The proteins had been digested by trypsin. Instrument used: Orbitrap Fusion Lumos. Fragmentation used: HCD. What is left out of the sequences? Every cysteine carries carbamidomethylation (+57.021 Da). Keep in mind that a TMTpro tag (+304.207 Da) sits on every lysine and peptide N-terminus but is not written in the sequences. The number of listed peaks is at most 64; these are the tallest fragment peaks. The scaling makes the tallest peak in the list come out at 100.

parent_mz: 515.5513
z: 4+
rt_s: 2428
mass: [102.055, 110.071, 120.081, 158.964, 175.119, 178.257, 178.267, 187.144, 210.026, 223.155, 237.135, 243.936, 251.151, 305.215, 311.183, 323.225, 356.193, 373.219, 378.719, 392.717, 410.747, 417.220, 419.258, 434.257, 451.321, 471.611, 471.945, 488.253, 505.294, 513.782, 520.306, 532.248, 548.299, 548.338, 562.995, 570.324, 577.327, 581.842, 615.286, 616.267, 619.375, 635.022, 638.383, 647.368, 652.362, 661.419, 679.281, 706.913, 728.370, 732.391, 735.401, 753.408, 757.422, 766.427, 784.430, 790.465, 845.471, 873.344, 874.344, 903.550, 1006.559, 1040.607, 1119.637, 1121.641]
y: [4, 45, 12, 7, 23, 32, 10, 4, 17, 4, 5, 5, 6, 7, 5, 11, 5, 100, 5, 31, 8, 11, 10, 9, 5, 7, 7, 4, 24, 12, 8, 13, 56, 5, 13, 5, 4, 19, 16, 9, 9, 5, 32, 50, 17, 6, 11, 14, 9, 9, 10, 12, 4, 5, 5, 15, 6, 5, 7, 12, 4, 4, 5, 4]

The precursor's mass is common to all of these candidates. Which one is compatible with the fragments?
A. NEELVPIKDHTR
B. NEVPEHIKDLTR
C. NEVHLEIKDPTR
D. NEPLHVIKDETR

Selected: C, NEVHLEIKDPTR. Per candidate, the matched b and y ions number 3 for A, 6 for B, 14 for C and 3 for D.

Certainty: confident
Fragment ions: 102.055: Imm-E, 110.071: Imm-H, 175.119: y1, 223.155: int(HL-CO), 237.135: int(VH), 251.151: int(HL), 305.215: intact tag, 356.193: y3-NH3, 373.219: y3, 392.717: b4²⁺, 419.258: b1, 471.611: y9³⁺, 471.945: y9³⁺ iso1, 513.782: b6²⁺, 520.306: a2, 548.299: b2, 548.338: int(KD), 562.995: b9³⁺, 570.324: b7²⁺, 581.842: y7²⁺, 619.375: a3, 638.383: y8²⁺, 647.368: b3, 661.419: int(IKD), 706.913: y9²⁺, 784.430: b4, 790.465: int(EIKD)